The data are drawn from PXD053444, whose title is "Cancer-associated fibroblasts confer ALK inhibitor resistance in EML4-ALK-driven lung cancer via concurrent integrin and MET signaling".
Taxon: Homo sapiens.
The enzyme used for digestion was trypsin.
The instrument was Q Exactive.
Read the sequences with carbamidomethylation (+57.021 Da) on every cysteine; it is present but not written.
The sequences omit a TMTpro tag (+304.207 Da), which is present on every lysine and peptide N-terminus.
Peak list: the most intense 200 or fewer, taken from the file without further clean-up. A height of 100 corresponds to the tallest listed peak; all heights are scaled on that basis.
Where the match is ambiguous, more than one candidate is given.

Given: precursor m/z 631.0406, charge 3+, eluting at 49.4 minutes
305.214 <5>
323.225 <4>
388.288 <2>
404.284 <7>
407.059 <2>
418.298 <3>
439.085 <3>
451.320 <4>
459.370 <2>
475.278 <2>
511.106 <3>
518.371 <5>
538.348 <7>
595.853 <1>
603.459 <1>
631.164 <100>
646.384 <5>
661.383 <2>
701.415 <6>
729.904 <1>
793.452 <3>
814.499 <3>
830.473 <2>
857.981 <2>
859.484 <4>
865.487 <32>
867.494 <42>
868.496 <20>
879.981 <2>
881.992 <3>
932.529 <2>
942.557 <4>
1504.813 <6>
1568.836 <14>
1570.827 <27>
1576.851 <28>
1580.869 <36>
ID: VNQFRQLYSK (99%)
Elemental formula: C74[13C]14H141N19[15N]4O22
Error: +1.4 ppm
Share of listed intensity explained: 12%
Species: Homo sapiens
Observed mass: 1890.100 Da
What each peak is:
451.320,y1 +K
538.348,y2 +S
701.415,y3 +Y
814.499,y4 +L
942.557,y5 +Q
404.284,b1 +V
646.384,b3 +NQ
793.452,b4 +F
475.278,b5^2 +R
595.853,b7^2 +QL
932.529,b5-NH3
305.214,whole tag